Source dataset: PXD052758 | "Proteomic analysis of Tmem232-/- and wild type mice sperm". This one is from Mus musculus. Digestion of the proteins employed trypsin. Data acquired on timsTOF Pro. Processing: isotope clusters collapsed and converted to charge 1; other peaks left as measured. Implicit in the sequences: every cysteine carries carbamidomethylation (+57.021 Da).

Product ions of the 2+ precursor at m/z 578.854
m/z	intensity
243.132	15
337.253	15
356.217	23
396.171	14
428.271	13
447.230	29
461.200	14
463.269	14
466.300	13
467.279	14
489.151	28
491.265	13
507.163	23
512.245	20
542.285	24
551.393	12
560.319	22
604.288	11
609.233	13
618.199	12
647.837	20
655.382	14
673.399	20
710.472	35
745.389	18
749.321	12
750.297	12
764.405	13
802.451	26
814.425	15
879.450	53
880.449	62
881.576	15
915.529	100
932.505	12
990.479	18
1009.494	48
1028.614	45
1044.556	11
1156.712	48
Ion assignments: 447.230 is y3 +WNK; 560.319 is y4 +L; 673.399 is y5 +L; 802.451 is y6 +E; 915.529 is y7 +L; 1028.614 is y8 +L; 710.472 is b6; 466.300 is b4-H2O; 467.279 is b4-NH3; 1156.712 is precursor; 356.217 is int LLE
Possible identities:
1) KLLELLWNK | 0.99
Modified residues: none
Calculated monoisotopic mass: 1155.7016 Da
Matched intensity: 40%
Cleavages seen: 6 of 8
Protein: COP9 signalosome complex subunit 5 (Cops5, O35864)
Taxon: Mus musculus
Order taken from the database: W7-K9